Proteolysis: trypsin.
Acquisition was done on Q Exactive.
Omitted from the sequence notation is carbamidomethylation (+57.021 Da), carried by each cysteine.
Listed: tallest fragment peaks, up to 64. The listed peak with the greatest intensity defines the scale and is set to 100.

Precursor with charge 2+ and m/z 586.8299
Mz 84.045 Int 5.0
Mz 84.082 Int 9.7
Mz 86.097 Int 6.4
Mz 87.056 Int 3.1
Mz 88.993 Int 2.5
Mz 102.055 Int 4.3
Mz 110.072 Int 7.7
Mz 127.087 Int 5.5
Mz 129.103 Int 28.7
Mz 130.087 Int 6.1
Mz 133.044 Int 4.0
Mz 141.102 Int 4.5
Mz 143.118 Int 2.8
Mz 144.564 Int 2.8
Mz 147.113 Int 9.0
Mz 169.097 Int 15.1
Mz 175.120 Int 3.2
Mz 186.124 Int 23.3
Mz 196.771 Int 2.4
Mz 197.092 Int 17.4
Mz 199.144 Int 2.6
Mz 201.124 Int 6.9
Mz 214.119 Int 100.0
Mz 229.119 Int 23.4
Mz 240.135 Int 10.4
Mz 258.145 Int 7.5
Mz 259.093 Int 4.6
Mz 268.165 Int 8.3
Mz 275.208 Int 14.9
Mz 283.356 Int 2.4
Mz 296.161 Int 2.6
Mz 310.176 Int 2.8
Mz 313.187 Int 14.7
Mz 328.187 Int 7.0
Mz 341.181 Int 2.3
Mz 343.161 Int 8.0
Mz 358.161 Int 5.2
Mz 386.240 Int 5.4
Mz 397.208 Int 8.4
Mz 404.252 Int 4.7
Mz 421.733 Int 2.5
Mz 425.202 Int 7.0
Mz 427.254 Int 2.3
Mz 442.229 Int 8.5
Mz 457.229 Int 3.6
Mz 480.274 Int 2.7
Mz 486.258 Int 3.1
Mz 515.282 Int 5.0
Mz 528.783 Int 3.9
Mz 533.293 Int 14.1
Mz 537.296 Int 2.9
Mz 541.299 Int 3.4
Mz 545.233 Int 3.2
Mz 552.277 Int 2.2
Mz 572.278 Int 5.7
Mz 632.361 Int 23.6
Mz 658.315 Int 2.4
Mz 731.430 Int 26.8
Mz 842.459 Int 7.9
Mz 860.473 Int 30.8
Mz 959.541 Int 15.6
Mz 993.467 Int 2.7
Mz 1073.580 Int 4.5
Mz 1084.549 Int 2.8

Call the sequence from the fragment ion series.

Precursor at m/z 586.8299 and 2+, hence neutral mass 1171.645 Da.

The y series goes from the C-terminus, and its starting value is water plus a proton (19.018):
y1 147.113: +128.095 = K
y2 275.208: +128.095 = K
y3 404.252: +129.044 = E
y4 533.293: +129.041 = E
y5 632.361: +99.068 = V
y6 731.430: +99.069 = V
y7 860.473: +129.043 = E
y8 959.541: +99.068 = V
y9 1073.580: +114.039 = N
Last y ion to whole peptide (MH+): 99.07 = V

b series read N-terminus first; origin at a proton (1.007):
b2 214.119: +213.112 = a gap that could be G + R, or N + V
b3 313.187: +99.068 = V
b4 442.229: +129.042 = E
b5 541.299: +99.070 = V

The peptide that matches is VNVEVVEEKK, with a calculated mass of 1171.645 Da.

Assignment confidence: firm
Assigned peaks:
- 214.12: b2
- 860.47: y7
- 129.10: y1-H2O
- 731.43: y6
- 632.36: y5
- 229.12: int VE
- 186.12: a2
- 197.09: b2-NH3
- 959.54: y8
- 275.21: y2
- 313.19: b3
- 533.29: y4
- 240.14: int EK-H2O
- 84.08: imm. K-NH3
- 147.11: y1
- 442.23: b4
- 343.16: int NVE
- 842.46: y7-H2O
- 258.15: int EK
- 425.20: b4-NH3
- 328.19: int VEV
- 201.12: int VE-CO
- 130.09: y1-NH3
- 386.24: y3-H2O
- 358.16: int VEE
- 84.05: imm. E-H2O
- 515.28: y4-H2O
- 404.25: y3
- 259.09: int EE
- 1073.58: y9
- 102.06: imm. E
- 528.78: y9-NH3^2
- 457.23: int EVVE
- 541.30: b5
- 87.06: imm. N
- 486.26: int VEEK
- 537.30: y9^2
- 310.18: int VEV-H2O
- 480.27: y8^2
- 296.16: b3-NH3
- 199.14: int VV
- 421.73: y7-H2O^2
- 427.25: int VEVV